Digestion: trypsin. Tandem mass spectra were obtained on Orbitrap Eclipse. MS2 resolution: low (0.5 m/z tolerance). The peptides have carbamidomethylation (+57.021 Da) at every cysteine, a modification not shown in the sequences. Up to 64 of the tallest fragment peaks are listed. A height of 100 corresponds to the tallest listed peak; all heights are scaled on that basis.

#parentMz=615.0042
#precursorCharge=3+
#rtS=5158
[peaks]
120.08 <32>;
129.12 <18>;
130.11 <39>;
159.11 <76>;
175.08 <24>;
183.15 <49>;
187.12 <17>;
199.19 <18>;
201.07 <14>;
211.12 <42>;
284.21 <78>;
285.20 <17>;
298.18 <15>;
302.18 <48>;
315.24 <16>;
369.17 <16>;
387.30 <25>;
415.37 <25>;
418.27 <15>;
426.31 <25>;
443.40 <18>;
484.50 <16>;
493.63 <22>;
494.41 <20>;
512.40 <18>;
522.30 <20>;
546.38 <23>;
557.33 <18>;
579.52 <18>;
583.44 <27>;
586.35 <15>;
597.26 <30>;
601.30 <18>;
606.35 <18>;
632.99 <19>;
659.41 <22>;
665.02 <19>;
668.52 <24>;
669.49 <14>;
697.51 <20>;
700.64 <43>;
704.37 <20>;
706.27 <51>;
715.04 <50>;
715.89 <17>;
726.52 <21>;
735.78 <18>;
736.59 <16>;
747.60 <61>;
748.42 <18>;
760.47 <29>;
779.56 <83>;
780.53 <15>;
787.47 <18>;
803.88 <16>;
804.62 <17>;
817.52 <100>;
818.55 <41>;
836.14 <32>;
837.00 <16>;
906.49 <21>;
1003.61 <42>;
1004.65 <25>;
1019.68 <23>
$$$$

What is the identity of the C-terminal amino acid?
Lysine [K].

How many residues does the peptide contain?
17 residues in total.

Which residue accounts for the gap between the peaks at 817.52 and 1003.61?
gap=186.09; residue=tryptophan (W); residue mass=186.08

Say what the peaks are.
y8+ 817.52
b3-H2O+ 284.21
imm. W 159.11
y13++ 715.04
b3+ 302.18
y9+ 1003.61
y8+ iso1 818.55
y1-NH3+ 130.11
y7+ 760.47
y9+ iso1 1004.65
b4+ 415.37
a4+ 387.30
y5+ 546.38
y6+ 659.41
y1-H2O+ 129.12
b5+ 512.40
b15-H2O++ 804.62
y4+ 418.27

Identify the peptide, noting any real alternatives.
* TSLIPLSQWGTLQEAAK (secure, 99%)